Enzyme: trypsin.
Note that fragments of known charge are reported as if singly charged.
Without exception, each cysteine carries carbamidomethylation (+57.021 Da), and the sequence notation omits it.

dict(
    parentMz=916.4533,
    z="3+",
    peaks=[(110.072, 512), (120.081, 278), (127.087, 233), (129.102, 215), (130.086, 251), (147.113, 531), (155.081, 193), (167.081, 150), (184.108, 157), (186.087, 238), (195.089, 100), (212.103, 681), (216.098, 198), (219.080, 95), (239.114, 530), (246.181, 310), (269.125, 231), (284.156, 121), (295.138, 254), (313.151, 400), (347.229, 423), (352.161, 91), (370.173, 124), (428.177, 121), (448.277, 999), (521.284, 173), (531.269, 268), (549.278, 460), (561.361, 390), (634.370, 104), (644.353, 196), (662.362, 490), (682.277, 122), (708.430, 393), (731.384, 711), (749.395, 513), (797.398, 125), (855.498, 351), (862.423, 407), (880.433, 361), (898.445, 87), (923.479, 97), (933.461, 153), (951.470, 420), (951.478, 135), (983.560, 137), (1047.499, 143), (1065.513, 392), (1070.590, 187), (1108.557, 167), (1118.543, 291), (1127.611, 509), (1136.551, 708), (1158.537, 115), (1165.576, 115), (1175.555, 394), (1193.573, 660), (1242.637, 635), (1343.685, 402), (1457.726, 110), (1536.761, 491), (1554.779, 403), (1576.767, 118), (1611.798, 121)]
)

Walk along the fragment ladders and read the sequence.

The precursor is at m/z 916.4533, its charge is 3+, and its neutral mass is 2746.338 Da.

The y series is read from the C-terminus and starts from water plus a proton (19.018):
y1 147.113: +128.095 = K
y2 246.181: +99.068 = V
y3 347.229: +101.048 = T
y4 448.277: +101.048 = T
y5 561.361: +113.084 = L/I
y6 708.430: +147.069 = F
y7 855.498: +147.068 = F
y8 983.560: +128.062 = Q
y9 1070.590: +87.030 = S
y10 1127.611: +57.021 = G
y11 1242.637: +115.026 = a gap consistent with D
y12 1343.685: +101.048 = T
y13 1457.726: +114.041 = N
y14 1554.779: +97.053 = P
y15 1611.798: +57.019 = G
What is left from the last y ion to MH+: 1135.55 = a gap, not read here

b ladder as read from the N-terminus, with a proton (1.007) as the base:
b2 239.114: +238.107 = a gap that fits H + T (order open)
b(n) 549.278: +310.164 = a gap, not read here
b(n) 662.362: +113.084 = L/I
b(n) 749.395: +87.033 = S
b(n) 880.433: +131.038 = M
b(n) 951.470: +71.037 = A
b(n) 1065.513: +114.043 = N
b(n) 1136.551: +71.038 = A
b(n) 1193.573: +57.022 = G

Putting the steps together: {238.107}{310.164}LSMANAGPNT{115.026}GSQFFLTTVK. This is not a full sequence. L stands for leucine or isoleucine, which have the same mass.

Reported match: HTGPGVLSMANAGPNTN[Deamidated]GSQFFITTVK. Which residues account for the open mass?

HT accounts for the 238.107 gap (calc. 238.107).
GPGV accounts for the 310.164 gap (calc. 310.164).
N[Deamidated] accounts for the 115.026 gap (calc. 115.027).
Its calculated mass is 2746.338 Da, and the precursor gives 2746.338.

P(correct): 99%
Annotated peaks:
| m/z | ion |
|---|---|
| 110.072 | imm H |
| 120.081 | imm F |
| 127.087 | GP-CO internal |
| 129.102 | y1-H2O |
| 130.086 | y1-NH3 |
| 147.113 | y1 |
| 155.081 | GP internal |
| 184.108 | PN-CO internal |
| 186.087 | AN internal |
| 212.103 | PN internal |
| 216.098 | NT internal |
| 219.080 | SM internal |
| 239.114 | b2 |
| 246.181 | y2 |
| 269.125 | GPN internal |
| 295.138 | PNT-H2O internal |
| 313.151 | PNT internal |
| 347.229 | y3 |
| 370.173 | GPNT internal |
| 428.177 | PNTN[Deamidated] internal |
| 448.277 | y4 |
| 521.284 | a6 |
| 531.269 | b6-H2O |
| 549.278 | b6 |
| 561.361 | y5 |
| 634.370 | a7 |
| 644.353 | b7-H2O |
| 662.362 | b7 |
| 708.430 | y6 |
| 731.384 | b8-H2O |
| 749.395 | b8 |
| 797.398 | y15-H2O++ |
| 855.498 | y7 |
| 862.423 | b9-H2O |
| 880.433 | b9 |
| 923.479 | a10 |
| 933.461 | b10-H2O |
| 951.470 | b10 |
| 983.560 | y8 |
| 1047.499 | b11-H2O |
| 1065.513 | b11 |
| 1070.590 | y9 |
| 1108.557 | a12 |
| 1118.543 | b12-H2O |
| 1127.611 | y10 |
| 1136.551 | b12 |
| 1165.576 | a13 |
| 1175.555 | b13-H2O |
| 1193.573 | b13 |
| 1242.637 | y11 |
| 1343.685 | y12 |
| 1457.726 | y13 |
| 1536.761 | y14-H2O |
| 1554.779 | y14 |
| 1611.798 | y15 |